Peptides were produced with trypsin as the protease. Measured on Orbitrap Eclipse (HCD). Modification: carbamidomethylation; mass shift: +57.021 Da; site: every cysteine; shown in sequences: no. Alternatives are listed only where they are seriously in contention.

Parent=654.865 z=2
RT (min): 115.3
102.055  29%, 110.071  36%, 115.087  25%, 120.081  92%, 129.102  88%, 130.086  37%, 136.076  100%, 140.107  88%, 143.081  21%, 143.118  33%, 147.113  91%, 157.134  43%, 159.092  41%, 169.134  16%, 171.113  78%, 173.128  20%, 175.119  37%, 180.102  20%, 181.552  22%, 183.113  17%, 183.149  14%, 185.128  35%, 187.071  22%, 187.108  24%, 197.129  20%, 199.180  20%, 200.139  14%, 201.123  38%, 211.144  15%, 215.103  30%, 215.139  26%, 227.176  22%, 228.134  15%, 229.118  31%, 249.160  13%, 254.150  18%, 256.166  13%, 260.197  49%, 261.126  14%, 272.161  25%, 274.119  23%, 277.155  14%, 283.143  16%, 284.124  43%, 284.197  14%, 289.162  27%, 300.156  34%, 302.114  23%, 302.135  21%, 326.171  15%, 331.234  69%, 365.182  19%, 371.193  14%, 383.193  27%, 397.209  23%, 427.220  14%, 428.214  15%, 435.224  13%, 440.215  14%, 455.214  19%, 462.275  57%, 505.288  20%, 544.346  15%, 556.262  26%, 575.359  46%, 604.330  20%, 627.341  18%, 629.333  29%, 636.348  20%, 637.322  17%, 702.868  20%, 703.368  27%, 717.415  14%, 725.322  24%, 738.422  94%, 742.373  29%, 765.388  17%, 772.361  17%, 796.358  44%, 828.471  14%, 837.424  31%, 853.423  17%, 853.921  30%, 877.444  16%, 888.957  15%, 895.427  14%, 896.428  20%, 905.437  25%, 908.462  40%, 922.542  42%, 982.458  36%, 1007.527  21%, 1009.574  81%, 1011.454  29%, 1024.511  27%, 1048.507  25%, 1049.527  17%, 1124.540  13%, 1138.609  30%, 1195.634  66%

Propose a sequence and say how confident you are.
LGESK(prop)YLMALK
Estimated confidence: 0.90

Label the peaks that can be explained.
[(102.055, "imm(E)"), (129.102, "y1-H2O"), (130.086, "y1-NH3"), (136.076, "imm(Y)"), (143.118, "a2"), (147.113, "y1"), (171.113, "b2"), (260.197, "y2"), (272.161, "a3"), (277.155, "b5-H2O²⁺"), (300.156, "b3"), (331.234, "y3"), (435.224, "SK(prop)Y internal"), (462.275, "y4"), (505.288, "y8²⁺"), (575.359, "y5"), (738.422, "y6"), (922.542, "y7"), (1009.574, "y8"), (1049.527, "b9"), (1138.609, "y9"), (1195.634, "y10")]

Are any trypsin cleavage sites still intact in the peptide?
There are none.

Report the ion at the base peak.
The ion imm(Y) accounts for m/z 136.076: the immonium ion of tyrosine.

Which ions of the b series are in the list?
b2, b3 and b9.

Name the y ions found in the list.
y1, y2, y3, y4, y5, y6, y7, y8, y9 and y10.